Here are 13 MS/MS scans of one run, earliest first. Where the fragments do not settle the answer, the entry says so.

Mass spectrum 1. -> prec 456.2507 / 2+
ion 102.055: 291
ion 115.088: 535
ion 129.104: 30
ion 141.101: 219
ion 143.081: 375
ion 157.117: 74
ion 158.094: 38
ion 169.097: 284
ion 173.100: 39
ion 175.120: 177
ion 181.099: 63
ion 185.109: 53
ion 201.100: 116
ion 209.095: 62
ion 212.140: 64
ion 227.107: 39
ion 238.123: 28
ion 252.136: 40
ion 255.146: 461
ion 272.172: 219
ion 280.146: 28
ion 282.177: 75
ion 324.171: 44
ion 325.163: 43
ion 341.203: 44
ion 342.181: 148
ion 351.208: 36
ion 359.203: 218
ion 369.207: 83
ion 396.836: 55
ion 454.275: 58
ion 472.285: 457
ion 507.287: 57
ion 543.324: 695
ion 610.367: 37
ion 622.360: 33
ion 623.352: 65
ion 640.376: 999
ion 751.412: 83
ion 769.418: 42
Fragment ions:
102.055	imm. E
115.088	a2+
141.101	internal PA-CO
143.081	b2+
158.094	y1-NH3+
169.097	internal PA
175.120	y1+
255.146	y2-NH3+
272.172	y2+
342.181	y3-NH3+
359.203	y3+
454.275	y4-H2O+
472.285	y4+
543.324	y5+
622.360	y6-H2O+
623.352	y6-NH3+
640.376	y6+
751.412	y7-H2O+
769.418	y7+
Best hit: AAEPALSPR
Estimated confidence: confident

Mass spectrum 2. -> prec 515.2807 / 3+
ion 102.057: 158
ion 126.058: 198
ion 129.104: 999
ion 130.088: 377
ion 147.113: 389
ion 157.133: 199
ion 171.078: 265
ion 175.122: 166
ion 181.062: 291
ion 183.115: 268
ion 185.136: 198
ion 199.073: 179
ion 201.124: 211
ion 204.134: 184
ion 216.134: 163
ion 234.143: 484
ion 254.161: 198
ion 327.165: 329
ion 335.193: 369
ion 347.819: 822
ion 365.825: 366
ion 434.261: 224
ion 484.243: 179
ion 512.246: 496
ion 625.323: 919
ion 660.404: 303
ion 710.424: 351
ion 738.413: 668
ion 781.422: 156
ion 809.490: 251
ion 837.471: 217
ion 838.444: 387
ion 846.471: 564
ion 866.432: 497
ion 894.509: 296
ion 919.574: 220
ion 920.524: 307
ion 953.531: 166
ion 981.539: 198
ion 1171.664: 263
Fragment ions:
130.088	y1-NH3+
147.113	y1+
199.073	b2-H2O+
216.134	y2-H2O+
234.143	y2+
335.193	y3+
434.261	y4+
1171.664	y10+
Best hit: ESGVPREELIVTSK
Estimated confidence: fairly confident

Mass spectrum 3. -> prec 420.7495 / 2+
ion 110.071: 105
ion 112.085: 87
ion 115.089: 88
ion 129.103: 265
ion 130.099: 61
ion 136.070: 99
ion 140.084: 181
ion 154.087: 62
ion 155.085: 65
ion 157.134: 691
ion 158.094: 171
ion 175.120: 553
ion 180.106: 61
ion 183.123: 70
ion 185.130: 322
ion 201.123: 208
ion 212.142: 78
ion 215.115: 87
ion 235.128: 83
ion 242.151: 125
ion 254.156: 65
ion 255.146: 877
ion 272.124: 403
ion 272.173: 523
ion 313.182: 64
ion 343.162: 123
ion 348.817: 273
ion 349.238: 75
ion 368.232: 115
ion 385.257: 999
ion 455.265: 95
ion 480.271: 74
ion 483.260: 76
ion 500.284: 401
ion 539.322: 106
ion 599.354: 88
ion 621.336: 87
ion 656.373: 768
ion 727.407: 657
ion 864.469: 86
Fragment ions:
157.134	a2+
158.094	y1-NH3+
175.120	y1+
185.130	b2+
242.151	b3+
255.146	y2-NH3+
272.124	internal GVD
272.173	y2+
343.162	internal AGVD
368.232	y3-NH3+
385.257	y3+
483.260	y4-NH3+
500.284	y4+
599.354	y5+
656.373	y6+
727.407	y7+
Best hit: LAGVDLPR
Estimated confidence: confident

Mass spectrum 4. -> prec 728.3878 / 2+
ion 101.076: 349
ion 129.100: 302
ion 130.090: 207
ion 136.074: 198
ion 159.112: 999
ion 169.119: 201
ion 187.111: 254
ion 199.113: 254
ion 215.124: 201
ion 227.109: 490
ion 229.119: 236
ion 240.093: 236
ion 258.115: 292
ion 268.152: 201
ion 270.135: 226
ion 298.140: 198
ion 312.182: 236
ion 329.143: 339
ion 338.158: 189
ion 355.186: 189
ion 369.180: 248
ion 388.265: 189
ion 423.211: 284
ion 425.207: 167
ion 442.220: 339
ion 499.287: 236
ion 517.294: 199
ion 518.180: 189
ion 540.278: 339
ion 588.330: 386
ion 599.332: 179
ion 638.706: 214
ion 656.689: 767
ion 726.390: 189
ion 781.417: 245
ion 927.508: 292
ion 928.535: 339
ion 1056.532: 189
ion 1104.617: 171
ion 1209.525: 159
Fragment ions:
159.112	a2+
187.111	b2+
329.143	internal AEQ
499.287	y4-H2O+
517.294	y4+
588.330	y5+
927.508	y8+
Best hit: SVGGVEPEIAEQLK
Estimated confidence: fairly confident

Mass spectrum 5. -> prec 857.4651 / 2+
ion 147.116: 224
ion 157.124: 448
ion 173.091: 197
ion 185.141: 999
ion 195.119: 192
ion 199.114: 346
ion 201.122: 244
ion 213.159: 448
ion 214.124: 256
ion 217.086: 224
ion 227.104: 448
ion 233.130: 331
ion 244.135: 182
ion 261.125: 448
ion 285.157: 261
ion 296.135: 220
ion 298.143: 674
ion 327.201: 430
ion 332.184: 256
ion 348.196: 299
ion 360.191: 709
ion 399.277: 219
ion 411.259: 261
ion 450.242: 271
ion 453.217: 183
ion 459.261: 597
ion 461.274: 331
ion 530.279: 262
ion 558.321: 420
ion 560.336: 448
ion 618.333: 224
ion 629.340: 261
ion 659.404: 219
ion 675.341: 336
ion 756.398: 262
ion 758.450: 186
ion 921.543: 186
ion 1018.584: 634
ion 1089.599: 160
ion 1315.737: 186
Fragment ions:
213.159	b2+
327.201	b3+
450.242	y4+
618.333	y6+
675.341	y7+
Best hit: IVNIGIGGSDLGPAMATK
Estimated confidence: fairly confident

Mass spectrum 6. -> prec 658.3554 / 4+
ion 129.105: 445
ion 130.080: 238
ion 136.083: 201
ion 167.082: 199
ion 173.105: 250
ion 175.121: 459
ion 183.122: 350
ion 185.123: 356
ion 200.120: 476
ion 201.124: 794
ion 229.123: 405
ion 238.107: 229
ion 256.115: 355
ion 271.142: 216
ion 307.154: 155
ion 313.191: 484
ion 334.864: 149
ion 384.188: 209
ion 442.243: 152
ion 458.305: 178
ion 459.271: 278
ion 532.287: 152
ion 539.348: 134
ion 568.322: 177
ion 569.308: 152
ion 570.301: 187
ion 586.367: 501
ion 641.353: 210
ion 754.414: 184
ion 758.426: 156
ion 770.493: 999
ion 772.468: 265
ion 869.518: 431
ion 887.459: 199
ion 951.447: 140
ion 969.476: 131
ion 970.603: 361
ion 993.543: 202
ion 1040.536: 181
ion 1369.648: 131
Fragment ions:
175.121	y1+
201.124	a2+
229.123	b2+
271.142	internal AQA
313.191	internal LAQ
458.305	y4+
586.367	y5+
754.414	b7-H2O+
770.493	y7+
887.459	b8+
969.476	b9-NH3+
970.603	y9+
1040.536	b10-NH3+
1369.648	b14-H2O+
Best hit: EVAKKTDDVAGDGTTTATVLAQALVR
Estimated confidence: fairly confident

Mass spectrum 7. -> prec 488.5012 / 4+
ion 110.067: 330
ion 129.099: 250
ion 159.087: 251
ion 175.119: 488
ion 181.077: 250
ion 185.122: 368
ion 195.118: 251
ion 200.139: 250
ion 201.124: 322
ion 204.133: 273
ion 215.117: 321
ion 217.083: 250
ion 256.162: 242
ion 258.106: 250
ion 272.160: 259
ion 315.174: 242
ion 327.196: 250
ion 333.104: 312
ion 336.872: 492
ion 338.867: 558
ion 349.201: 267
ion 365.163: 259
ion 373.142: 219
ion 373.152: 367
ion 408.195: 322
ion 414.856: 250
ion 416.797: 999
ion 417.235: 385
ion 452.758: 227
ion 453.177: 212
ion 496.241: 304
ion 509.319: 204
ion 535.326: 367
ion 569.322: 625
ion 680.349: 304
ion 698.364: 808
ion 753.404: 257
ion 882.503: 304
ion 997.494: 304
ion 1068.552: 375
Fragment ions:
175.119	y1+
200.139	a3+
327.196	b4+
569.322	y5+
680.349	y6-H2O+
698.364	y6+
997.494	y9+
1068.552	y10+
Best hit: GGLVDEQALADAIESGHIR
Estimated confidence: fairly confident

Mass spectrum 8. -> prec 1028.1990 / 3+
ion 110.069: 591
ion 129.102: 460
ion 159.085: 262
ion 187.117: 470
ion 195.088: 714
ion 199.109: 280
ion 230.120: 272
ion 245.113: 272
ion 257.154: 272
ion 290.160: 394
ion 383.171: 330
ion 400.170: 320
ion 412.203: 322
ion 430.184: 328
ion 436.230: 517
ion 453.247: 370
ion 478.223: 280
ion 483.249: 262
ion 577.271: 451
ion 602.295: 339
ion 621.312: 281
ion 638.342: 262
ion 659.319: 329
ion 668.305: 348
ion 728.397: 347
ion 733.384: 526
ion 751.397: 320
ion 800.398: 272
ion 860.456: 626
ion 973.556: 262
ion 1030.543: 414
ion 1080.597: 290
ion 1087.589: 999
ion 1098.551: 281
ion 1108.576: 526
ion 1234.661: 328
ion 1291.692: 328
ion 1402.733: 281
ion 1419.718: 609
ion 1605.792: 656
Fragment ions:
110.069	imm. H
195.088	b2+
290.160	b3-H2O+
436.230	b4+
577.271	y6+
621.312	b6-NH3+
659.319	y7-NH3+
751.397	b7+
860.456	y9+
973.556	y10+
1087.589	y12+
1108.576	b10+
1234.661	y13+
1291.692	y14+
1402.733	y15-NH3+
1419.718	y15+
1605.792	y17+
Best hit: HGLQTTILDEKQLADQGFGGILAVGNGSSR
Estimated confidence: fairly confident

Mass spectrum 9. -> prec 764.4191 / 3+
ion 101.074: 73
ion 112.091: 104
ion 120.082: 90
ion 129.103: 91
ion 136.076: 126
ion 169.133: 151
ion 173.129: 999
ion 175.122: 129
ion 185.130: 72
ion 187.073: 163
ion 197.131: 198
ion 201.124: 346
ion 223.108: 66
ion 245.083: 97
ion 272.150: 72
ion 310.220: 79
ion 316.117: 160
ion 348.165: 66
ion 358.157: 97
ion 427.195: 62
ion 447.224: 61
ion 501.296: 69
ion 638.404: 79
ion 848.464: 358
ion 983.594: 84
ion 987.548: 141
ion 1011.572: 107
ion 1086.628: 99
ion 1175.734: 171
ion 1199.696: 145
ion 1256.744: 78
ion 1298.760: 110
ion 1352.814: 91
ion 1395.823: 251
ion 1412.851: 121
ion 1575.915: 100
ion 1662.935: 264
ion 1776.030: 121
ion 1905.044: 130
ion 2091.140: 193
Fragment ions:
136.076	imm. Y
169.133	internal PV-CO
173.129	a2+
175.122	y1+
187.073	internal AD
197.131	internal PV
201.124	b2+
316.117	internal ADE
447.224	internal SYPV
848.464	y8+
987.548	y9-NH3+
1086.628	y10-NH3+
1199.696	y11-NH3+
1298.760	y12-NH3+
1395.823	y13-NH3+
1412.851	y13+
1575.915	y14+
1662.935	y15+
1776.030	y16+
1905.044	y17+
2091.140	y19+
Best hit: TVADEISYPVLVRPSYVLGGR
Estimated confidence: fairly confident

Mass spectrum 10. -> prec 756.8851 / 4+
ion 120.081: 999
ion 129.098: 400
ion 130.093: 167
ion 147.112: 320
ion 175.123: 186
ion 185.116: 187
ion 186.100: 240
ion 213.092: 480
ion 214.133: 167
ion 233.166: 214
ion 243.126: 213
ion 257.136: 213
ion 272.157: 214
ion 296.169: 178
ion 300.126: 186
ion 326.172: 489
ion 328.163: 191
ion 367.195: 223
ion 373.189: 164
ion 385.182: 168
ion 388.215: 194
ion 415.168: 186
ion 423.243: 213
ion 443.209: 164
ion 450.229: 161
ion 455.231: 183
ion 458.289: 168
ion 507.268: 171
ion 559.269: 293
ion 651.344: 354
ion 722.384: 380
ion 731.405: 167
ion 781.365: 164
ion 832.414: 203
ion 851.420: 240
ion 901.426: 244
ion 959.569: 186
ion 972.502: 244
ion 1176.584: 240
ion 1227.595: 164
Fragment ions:
120.081	imm. F
147.112	y1+
326.172	y6++
367.195	y3+
651.344	y6+
722.384	y7+
851.420	y8+
1176.584	y11+
Best hit: KKMPDSDVAGQANVFIFPDLEAGNIGYK
Estimated confidence: tentative

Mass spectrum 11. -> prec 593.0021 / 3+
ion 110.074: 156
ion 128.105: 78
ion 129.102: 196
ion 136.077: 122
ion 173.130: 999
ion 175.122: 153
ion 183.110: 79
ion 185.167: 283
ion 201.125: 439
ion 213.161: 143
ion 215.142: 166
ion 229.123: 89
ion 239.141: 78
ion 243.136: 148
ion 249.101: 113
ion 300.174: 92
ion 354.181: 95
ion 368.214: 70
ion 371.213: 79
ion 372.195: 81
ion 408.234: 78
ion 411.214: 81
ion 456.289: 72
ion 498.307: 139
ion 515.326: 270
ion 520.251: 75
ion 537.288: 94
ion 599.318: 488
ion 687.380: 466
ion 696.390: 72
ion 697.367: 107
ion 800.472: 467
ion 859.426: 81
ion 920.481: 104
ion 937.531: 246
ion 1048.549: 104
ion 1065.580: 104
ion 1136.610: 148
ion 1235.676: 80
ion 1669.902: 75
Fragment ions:
173.130	a2+
175.122	y1+
183.110	b2-H2O+
185.167	internal VL-CO
201.125	b2+
213.161	internal VL
243.136	internal LE
498.307	y4-NH3+
515.326	y4+
687.380	y6+
800.472	y7+
920.481	y8-NH3+
937.531	y8+
1048.549	y9-NH3+
1065.580	y9+
1136.610	y10+
1235.676	y11+
Best hit: TVVLEVAQHLGDNLIR
Estimated confidence: confident

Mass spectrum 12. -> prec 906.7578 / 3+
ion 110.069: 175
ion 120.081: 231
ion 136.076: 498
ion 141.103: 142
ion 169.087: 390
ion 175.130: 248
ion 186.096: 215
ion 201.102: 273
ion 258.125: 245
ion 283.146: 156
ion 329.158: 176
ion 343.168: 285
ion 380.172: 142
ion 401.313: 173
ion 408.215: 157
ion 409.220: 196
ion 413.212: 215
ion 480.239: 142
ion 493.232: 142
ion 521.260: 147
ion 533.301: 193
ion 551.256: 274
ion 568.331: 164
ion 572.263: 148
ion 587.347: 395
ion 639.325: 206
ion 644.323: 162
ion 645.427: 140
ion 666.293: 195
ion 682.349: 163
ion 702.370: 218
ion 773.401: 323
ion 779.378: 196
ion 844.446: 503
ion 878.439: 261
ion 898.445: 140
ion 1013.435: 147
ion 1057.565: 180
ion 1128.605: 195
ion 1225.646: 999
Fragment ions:
120.081	imm. F
136.076	imm. Y
587.347	y5+
702.370	y6+
773.401	y7+
844.446	y8+
1057.565	y10+
1128.605	y11+
1225.646	y12+
Best hit: ANYSM(ox)VFDSYAEVPANVAADVIAER
Estimated confidence: fairly confident

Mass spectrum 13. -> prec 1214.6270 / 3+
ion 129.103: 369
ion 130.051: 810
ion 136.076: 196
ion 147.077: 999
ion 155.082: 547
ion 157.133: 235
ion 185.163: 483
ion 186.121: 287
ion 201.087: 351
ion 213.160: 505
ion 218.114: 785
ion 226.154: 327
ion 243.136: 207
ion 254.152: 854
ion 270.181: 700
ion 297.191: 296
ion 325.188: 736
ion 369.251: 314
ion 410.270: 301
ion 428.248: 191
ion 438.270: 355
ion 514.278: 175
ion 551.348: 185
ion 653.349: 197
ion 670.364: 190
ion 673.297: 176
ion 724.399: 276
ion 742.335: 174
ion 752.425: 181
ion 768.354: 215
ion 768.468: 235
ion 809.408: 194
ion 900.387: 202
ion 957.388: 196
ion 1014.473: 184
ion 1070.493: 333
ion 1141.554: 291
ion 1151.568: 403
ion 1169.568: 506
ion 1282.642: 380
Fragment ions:
130.051	y1-NH3+
136.076	imm. Y
147.077	y1+
155.082	internal PG
185.163	a2+
201.087	y2-NH3+
213.160	b2+
218.114	y2+
243.136	internal LE
254.152	internal PGV
270.181	b3+
325.188	internal PGVA
369.251	internal AILA
428.248	internal LEGK
438.270	internal PGVAI
768.468	y8+
1014.473	b10-H2O+
1151.568	b11-H2O+
1169.568	b11+
1282.642	b12+
Best hit: VLGLNEDGFSHISTGGGASLEYLEGKELPGVAILAQ
Estimated confidence: tentative

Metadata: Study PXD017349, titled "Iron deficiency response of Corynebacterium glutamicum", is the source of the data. The sample under study is from Corynebacterium glutamicum ATCC 13032. Conditions of this sample: strain: ATCC 13032; genotype: wild type; material: cells; medium: glucose minimal medium; time: late exponential phase; treatment: regular iron; dose: 36 µM iron. Protein cleavage by trypsin. What were the spectra measured on? TripleTOF 6600.